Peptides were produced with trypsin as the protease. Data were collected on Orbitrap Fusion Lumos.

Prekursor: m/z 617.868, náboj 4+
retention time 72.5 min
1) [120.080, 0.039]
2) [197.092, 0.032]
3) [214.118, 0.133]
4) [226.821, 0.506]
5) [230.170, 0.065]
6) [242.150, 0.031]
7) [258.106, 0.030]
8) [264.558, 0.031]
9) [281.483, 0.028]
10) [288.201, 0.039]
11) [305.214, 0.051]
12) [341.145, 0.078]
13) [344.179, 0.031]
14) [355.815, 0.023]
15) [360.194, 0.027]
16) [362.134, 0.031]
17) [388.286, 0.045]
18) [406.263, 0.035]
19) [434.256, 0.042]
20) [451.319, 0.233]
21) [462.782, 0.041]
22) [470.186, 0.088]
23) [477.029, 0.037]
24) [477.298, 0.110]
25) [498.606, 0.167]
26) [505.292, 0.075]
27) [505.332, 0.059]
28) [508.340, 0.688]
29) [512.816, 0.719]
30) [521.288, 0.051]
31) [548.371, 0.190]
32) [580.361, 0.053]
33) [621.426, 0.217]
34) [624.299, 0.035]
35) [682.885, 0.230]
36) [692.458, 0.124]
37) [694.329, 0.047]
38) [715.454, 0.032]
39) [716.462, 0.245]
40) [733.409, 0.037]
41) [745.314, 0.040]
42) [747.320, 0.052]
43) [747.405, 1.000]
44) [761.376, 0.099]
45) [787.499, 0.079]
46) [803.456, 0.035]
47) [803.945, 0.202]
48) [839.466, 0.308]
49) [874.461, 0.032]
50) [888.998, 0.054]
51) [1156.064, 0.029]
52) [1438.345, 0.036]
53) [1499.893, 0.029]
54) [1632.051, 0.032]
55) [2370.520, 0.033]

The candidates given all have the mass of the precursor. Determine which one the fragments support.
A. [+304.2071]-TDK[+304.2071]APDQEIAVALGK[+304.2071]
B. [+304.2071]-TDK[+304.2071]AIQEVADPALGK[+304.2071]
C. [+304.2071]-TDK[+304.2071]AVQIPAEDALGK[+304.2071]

A: [+304.2071]-TDK[+304.2071]APDQEIAVALGK[+304.2071]. Tally of matched b and y ions: 13 for A, 9 for B and 9 for C.

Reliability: 99%
Peak assignments: int AVA (242.150), int QE (258.106), intact tag (305.214), int PDQ (341.145), b1 (406.263), y1 (451.319), int PDQE (470.186), b3²⁺ (477.298), y2 (508.340), b4²⁺ (512.816), b2 (521.288), y3 (621.426), b7²⁺ (682.885), y4 (692.458), b8²⁺ (747.405), b9²⁺ (803.945), b10²⁺ (839.466), b11²⁺ (888.998)